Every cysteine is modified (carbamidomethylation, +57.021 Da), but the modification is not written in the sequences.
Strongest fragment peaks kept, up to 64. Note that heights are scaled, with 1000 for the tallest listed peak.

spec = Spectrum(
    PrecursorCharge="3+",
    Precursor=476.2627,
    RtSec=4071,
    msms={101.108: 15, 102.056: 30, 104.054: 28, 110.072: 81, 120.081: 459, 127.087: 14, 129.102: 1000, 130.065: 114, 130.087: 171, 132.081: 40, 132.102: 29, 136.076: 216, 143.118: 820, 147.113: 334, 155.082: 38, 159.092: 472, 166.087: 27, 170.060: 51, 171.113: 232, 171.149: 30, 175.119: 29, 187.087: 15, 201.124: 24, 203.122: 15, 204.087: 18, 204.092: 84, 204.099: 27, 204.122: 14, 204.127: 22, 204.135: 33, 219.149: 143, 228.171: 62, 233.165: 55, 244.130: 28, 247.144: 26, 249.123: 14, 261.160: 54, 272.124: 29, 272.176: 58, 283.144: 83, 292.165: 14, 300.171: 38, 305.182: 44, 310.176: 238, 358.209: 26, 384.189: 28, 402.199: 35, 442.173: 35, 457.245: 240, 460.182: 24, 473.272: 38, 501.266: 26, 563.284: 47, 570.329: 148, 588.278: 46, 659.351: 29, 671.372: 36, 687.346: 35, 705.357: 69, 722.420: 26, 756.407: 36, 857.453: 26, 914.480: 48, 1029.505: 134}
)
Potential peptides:
#1 AVVKDGTWIFYK, 0.99
Mods: none | Molecular formula: C70H103N15O17 | Calculated mass: 1425.7656 Da | Stretches of unproven order: A1-V2, V3-K4
Marked peaks: 101.108 immonium K, 120.081 immonium F, 129.102 y1-H2O+, 130.087 y1-NH3+, 136.076 immonium Y, 143.118 a2+, 147.113 y1+, 159.092 immonium W, 171.113 b2+, 228.171 internal VK, 233.165 internal IF-CO, 244.130 internal KD, 261.160 internal IF, 272.176 internal WI-CO, 292.165 y2-H2O+, 300.171 internal WI, 310.176 y2+, 402.199 internal KDGT, 457.245 y3+, 460.182 internal DGTW, 570.329 b6+, 671.372 b7+, 756.407 y5+, 857.453 b8+, 914.480 y7+, 1029.505 y8+

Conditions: Digestion of the proteins employed trypsin. The experiment used Q Exactive as its mass spectrometer.